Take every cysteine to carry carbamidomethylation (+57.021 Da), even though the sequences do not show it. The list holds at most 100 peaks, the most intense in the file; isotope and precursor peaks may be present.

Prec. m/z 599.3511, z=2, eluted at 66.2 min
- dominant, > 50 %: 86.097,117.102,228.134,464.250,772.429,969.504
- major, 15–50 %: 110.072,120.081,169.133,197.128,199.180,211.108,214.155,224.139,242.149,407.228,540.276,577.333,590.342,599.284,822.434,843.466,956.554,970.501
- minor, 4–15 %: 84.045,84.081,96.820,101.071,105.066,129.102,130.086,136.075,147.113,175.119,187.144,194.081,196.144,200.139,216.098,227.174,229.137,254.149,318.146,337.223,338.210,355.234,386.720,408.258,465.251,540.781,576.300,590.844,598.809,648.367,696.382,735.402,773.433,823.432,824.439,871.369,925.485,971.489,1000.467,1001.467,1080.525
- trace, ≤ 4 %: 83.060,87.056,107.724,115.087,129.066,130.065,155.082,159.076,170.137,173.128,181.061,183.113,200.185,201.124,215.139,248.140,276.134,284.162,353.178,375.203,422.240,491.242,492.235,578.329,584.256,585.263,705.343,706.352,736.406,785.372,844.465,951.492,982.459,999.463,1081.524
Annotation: Imm-L/I = 86.097 | y7 = 772.429 | a2 = 214.155 | y9 = 956.554 | y8 = 843.466 | p-H2O 2+ = 590.342 | b2 = 242.149 | b2-H2O = 224.139 | y7 2+ = 386.720 | b3-NH3 = 338.210 | Imm-Q-NH3 = 84.045 | a1 = 101.071 | y7 M+1 = 773.433 | b3 = 355.234 | b4-H2O = 408.258 | y1 = 175.119 | b3-H2O = 337.223 | p-H2O 2+ M+1 = 590.844 | Imm-N = 87.056 | y8 2+ = 422.240 | y8 M+1 = 844.465
Candidates, best first:
  QLLAPVNSISR: 99%
PTMs: none
Chemical formula: C52H92N16O16
Calculated monoisotopic mass: 1196.6877 Da
Share of listed intensity explained: 28%
Bonds covered: 4 of 10
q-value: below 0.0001
Order not shown by the fragments: Q1-L2, P5-S10
Further peaks fit a co-eluting peptide: VQFSSAIGPYK, charge 2, m/z 598.82; its peaks: y1 = 147.113 | b2 = 228.134 | b3 = 375.203 | y3 = 407.228 | y4 = 464.250 | y5 = 577.333 | y6 = 648.367 | y7 = 735.402 | y8 = 822.434 | y9 = 969.504

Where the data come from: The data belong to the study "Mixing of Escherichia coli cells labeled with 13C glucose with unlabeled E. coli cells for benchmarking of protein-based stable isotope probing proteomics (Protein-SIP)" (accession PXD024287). Species: Escherichia coli. Benchmark for protein-based stable isotope probing (Protein-SIP) algorithms. Escherichia coli was grown to near-complete labeling on M9 glucose in which 1% or 10% of the glucose was single-carbon (13C2) or fully labeled (13C1-6) 13C glucose, in triplicate cultures. Labeled cells were then mixed with unlabeled cells at fixed ratios (50% to 99% unlabeled) to test quantification of partial labeling. Digestion protease: trypsin. The instrument was Q Exactive Plus, and the fragmentation method was HCD.